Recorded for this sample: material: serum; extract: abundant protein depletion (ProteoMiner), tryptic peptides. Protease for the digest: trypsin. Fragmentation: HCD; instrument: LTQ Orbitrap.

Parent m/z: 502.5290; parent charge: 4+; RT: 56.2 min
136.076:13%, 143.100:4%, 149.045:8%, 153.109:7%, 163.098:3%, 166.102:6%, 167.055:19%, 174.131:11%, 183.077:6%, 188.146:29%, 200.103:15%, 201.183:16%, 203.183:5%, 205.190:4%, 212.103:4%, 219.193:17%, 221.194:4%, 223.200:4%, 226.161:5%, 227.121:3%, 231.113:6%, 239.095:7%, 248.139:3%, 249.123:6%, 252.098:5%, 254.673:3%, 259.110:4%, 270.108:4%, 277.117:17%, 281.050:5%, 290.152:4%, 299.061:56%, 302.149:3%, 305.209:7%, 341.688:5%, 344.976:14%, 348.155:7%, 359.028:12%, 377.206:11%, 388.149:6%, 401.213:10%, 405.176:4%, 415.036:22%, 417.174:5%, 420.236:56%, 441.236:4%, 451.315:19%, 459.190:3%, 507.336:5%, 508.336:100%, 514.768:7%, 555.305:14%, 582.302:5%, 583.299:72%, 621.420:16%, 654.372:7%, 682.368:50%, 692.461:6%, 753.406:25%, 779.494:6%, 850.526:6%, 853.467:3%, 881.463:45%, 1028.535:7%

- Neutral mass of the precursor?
  Applying (m/z − 1.00728) × 4 yields 2006.087 Da.

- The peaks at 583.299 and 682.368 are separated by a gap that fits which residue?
  Gap 99.069: valine (V), residue mass 99.068.

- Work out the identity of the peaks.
  451.315 -> y1+ +K(itraq8), 226.161 -> y1++, 508.336 -> y2+ +G, 254.673 -> y2++, 621.420 -> y3+ +L, 692.461 -> y4+ +A, 779.494 -> y5+ +S, 850.526 -> y6+ +A, 420.236 -> b1+ +(itraq8)-D, 583.299 -> b2+ +Y, 682.368 -> b3+ +V, 753.406 -> b4+ +A, 881.463 -> b5+ +Q, 1028.535 -> b6+ +F, 555.305 -> a2+, 654.372 -> a3+, 853.467 -> a5+, 200.103 -> AQ internal, 249.123 -> FE-CO internal, 277.117 -> FE internal, 348.155 -> FEA internal, 405.176 -> QFE internal, 136.076 -> Y immonium, 305.209 -> tag ion

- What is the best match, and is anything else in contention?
  (itraq8)-DYVAQFEASALGK(itraq8) (confidence 99%)

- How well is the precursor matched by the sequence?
  The calculated value is m/z 502.5306, and the resulting error is -3.2 ppm.

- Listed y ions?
  y1, y2, y3, y4, y5 and y6.